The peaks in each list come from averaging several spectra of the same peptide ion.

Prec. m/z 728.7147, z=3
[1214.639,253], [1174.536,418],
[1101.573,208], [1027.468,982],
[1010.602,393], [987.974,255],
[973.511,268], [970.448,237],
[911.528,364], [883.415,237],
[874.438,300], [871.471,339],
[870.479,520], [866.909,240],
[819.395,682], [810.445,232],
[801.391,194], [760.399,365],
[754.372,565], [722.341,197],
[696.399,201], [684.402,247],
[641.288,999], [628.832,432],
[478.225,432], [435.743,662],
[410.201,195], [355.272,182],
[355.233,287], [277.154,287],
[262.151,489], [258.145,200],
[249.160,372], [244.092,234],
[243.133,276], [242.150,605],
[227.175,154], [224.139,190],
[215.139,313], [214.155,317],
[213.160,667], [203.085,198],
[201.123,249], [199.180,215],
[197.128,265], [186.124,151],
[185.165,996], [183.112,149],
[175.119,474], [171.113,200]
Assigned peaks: y1 at 175.119, y2 at 262.151, b3 at 355.272, y4 at 478.225, y5 at 641.288, b6 at 684.402, y6 at 754.372, y7 at 883.415, b8 at 911.528, y8 at 970.448, b9 at 1010.602, y9 at 1027.468, y10 at 1174.536
Peptide: KLITNNINVFGSEIYSESR (confidence 99%)
Molecular formula: C96H154N26O32; Monoisotopic mass: 2183.1222 Da; Protein: Lipopolysaccharide core biosynthesis protein WaaS (waaS, P27126)

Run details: The biological source of the sample is Escherichia coli. Precursors were fragmented using HCD.